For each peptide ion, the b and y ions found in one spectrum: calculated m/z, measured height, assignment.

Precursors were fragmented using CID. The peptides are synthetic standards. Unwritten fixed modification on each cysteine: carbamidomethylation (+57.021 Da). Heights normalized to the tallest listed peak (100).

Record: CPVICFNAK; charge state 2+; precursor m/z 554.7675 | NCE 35
218.150 5 y_2+
240.134 8 y_4++
258.091 23 b_2+
320.150 2 y_5++
332.193 7 y_3+
357.159 45 b_3+
376.692 13 y_6++
426.226 18 y_7++
470.243 23 b_4+
474.752 34 y_8++
479.261 31 y_4+
630.274 10 b_5+
639.292 100 y_5+
752.376 71 y_6+
777.342 6 b_6+
851.444 55 y_7+
891.385 5 b_7+
948.497 4 y_8+
962.422 13 b_8+

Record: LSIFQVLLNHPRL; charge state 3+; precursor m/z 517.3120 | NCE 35
193.132 1 y_3++
201.123 6 b_2+
288.203 1 y_2+
314.207 1 b_3+
318.682 1 y_5++
375.224 5 y_6++
385.256 3 y_3+
431.767 4 y_7++
461.276 4 b_4+
481.301 6 y_8++
522.315 1 y_4+
545.330 15 y_9++
583.340 1 b_10++
589.334 1 b_5+
618.864 49 y_10++
636.358 1 y_5+
675.406 100 y_11++
688.403 1 b_6+
709.917 7 b_12++
718.922 47 y_12++
749.442 1 y_6+
801.487 1 b_7+
862.526 1 y_7+
914.571 1 b_8+
961.594 1 y_8+
1089.653 1 y_9+

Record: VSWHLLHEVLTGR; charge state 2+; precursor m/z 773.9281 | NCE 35
232.140 3 y_2+
333.188 7 y_3+
373.187 4 b_3+
406.225 3 y_7++
437.240 5 b_7++
446.272 13 y_4+
462.767 1 y_8++
501.761 6 b_8++
510.246 19 b_4+
519.309 3 y_9++
545.341 27 y_5+
551.296 3 b_9++
587.838 50 y_10++
607.838 4 b_10++
623.330 41 b_5+
658.362 8 b_11++
674.383 39 y_6+
680.878 38 y_11++
686.872 8 b_12++
724.394 36 y_12++
736.414 39 b_6+
811.442 95 y_7+
873.473 15 b_7+
924.526 100 y_8+
1002.516 17 b_8+
1037.610 65 y_9+
1101.584 12 b_9+
1174.669 14 y_10+
1214.668 14 b_10+
1315.716 4 b_11+
1360.748 1 y_11+
1372.737 7 b_12+
1447.781 1 y_12+

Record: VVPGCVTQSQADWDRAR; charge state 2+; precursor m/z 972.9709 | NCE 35
353.218 1 b_4+
402.257 20 y_3+
509.247 1 y_8++
513.249 3 b_5+
517.284 2 y_4+
552.763 1 y_9++
612.317 4 b_6+
667.316 5 y_11++
703.363 39 y_5+
713.365 4 b_7+
716.850 5 y_12++
796.865 1 y_13++
818.390 4 y_6+
825.376 6 y_14++
841.424 8 b_8+
850.396 3 b_15++
873.902 100 y_15++
889.427 4 y_7+
923.437 10 y_16++
928.456 25 b_9+
1056.514 4 b_10+
1104.518 3 y_9+
1127.551 4 b_11+
1232.577 2 y_10+
1242.578 11 b_12+
1333.624 1 y_11+
1428.658 2 b_13+
1432.693 2 y_12+
1543.685 6 b_14+
1649.745 1 y_14+
1699.786 3 b_15+
1746.798 2 y_15+
1770.823 6 b_16+
1845.866 1 y_16+

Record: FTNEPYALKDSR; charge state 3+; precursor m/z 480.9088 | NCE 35
175.119 1 y_1+
189.093 1 y_3++
249.123 10 b_2+
253.140 1 y_4++
262.151 19 y_2+
309.682 1 y_5++
345.201 1 y_6++
363.166 1 b_3+
377.178 1 y_3+
426.732 1 y_7++
475.259 20 y_8++
492.209 1 b_4+
505.273 1 y_4+
532.774 1 b_9++
539.780 4 y_9++
590.288 6 b_10++
596.801 100 y_10++
618.357 1 y_5+
647.325 23 y_11++
689.394 2 y_6+
752.325 1 b_6+
823.362 1 b_7+
852.457 1 y_7+
936.446 1 b_8+
949.510 1 y_8+
1078.553 1 y_9+

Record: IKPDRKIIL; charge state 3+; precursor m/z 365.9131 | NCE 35
132.102 2 y_1+
242.186 6 b_2+
245.186 1 y_2+
305.687 1 b_5++
321.737 9 y_5++
358.270 1 y_3+
369.735 1 b_6++
379.250 1 y_6++
426.277 2 b_7++
427.777 100 y_7++
454.266 1 b_4+
482.819 6 b_8++
486.365 1 y_4+
491.824 10 y_8++
610.367 1 b_5+
642.466 1 y_5+
738.462 1 b_6+
757.493 1 y_6+
854.546 1 y_7+

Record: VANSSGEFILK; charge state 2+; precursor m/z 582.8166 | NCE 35
171.113 13 b_2+
260.197 21 y_2+
285.156 17 b_3+
325.200 2 y_5++
372.188 21 b_4+
373.281 11 y_3+
397.226 2 y_7++
459.220 17 b_5+
497.764 79 y_9++
516.241 2 b_6+
520.349 21 y_4+
533.282 18 y_10++
645.284 5 b_7+
649.392 10 y_5+
706.413 100 y_6+
792.352 6 b_8+
793.445 91 y_7+
880.477 58 y_8+
905.436 17 b_9+
994.520 98 y_9+
1018.520 18 b_10+
1065.557 13 y_10+

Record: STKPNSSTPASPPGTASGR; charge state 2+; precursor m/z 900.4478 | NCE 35
319.172 7 y_3+
528.278 3 b_5+
529.759 1 b_11++
615.310 7 b_6+
645.331 10 y_7+
702.342 3 b_7+
742.360 100 y_16++
742.384 100 y_8+
806.408 40 y_17++
829.416 25 y_9+
856.932 10 y_18++
971.479 9 b_10+
997.506 65 y_11+
1058.511 56 b_11+
1098.554 13 y_12+
1155.564 2 b_12+
1185.586 12 y_13+
1272.618 6 y_14+
1483.714 54 y_16+

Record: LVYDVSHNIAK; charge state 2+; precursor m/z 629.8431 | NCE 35
213.160 8 b_2+
218.150 3 y_2+
291.672 1 y_5++
331.234 3 y_3+
335.188 1 y_6++
376.223 2 b_3+
384.722 4 y_7++
442.235 3 y_8++
445.277 10 y_4+
464.730 1 b_8++
491.250 9 b_4+
521.272 1 b_9++
523.767 100 y_9++
556.790 1 b_10++
573.301 15 y_10++
582.336 10 y_5+
590.318 4 b_5+
669.368 30 y_6+
677.350 1 b_6+
768.436 17 y_7+
814.409 3 b_7+
883.463 20 y_8+
928.452 3 b_8+
1041.536 9 b_9+
1046.526 40 y_9+
1112.573 10 b_10+
1145.595 1 y_10+

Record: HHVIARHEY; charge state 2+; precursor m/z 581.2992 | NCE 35
182.081 6 y_1+
244.142 1 b_4++
275.125 1 b_2+
302.646 1 y_4++
311.124 9 y_2+
338.164 1 y_5++
374.194 1 b_3+
394.706 1 y_6++
426.241 3 b_7++
444.240 1 y_7++
448.183 3 y_3+
487.278 3 b_4+
490.762 100 b_8++
558.315 28 b_5+
675.321 2 y_5+
714.416 3 b_6+
788.405 1 y_6+
851.475 5 b_7+
887.473 1 y_7+
980.517 6 b_8+
1024.532 1 y_8+

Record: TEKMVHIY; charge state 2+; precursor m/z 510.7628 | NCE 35
182.081 25 y_1+
231.098 10 b_2+
266.150 1 y_4++
295.154 11 b_5++
295.165 11 y_2+
359.193 3 b_3+
363.684 28 b_6++
395.718 60 y_6++
420.226 100 b_7++
432.224 11 y_3+
460.239 6 y_7++
490.233 7 b_4+
531.293 2 y_4+
589.301 6 b_5+
662.333 7 y_5+
726.360 25 b_6+
790.428 13 y_6+
839.444 21 b_7+
919.471 1 y_7+

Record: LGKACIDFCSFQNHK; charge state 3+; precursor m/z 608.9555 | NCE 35
171.113 1 b_2+
284.172 9 y_2+
299.208 9 b_3+
322.183 3 b_6++
337.174 5 y_5++
370.245 13 b_4+
379.697 10 b_7++
380.690 15 y_6++
398.215 10 y_3+
453.231 11 b_8++
460.706 21 y_7++
526.273 25 y_4+
530.276 20 b_5+
533.246 17 b_9++
534.240 99 y_8++
576.762 47 b_10++
591.753 100 y_9++
643.360 18 b_6+
648.296 17 y_10++
650.297 10 b_11++
673.342 39 y_5+
714.326 15 b_12++
728.311 47 y_11++
758.387 61 b_7+
760.374 67 y_6+
763.829 69 y_12++
771.347 9 b_13++
827.877 15 y_13++
839.877 19 b_14++
856.388 41 y_14++
905.455 14 b_8+
920.404 20 y_7+
1065.486 6 b_9+
1067.473 7 y_8+
1152.518 2 b_10+
1182.500 5 y_9+
1295.584 1 y_10+

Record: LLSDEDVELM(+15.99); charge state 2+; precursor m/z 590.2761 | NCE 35
166.053 5 y_1+
227.175 7 b_2+
279.137 46 y_2+
314.207 4 b_3+
408.180 40 y_3+
429.234 4 b_4+
507.248 39 y_4+
558.277 65 b_5+
622.275 21 y_5+
673.304 28 b_6+
751.318 4 y_6+
772.372 79 b_7+
866.345 4 y_7+
901.415 57 b_8+
953.377 11 y_8+
1014.499 100 b_9+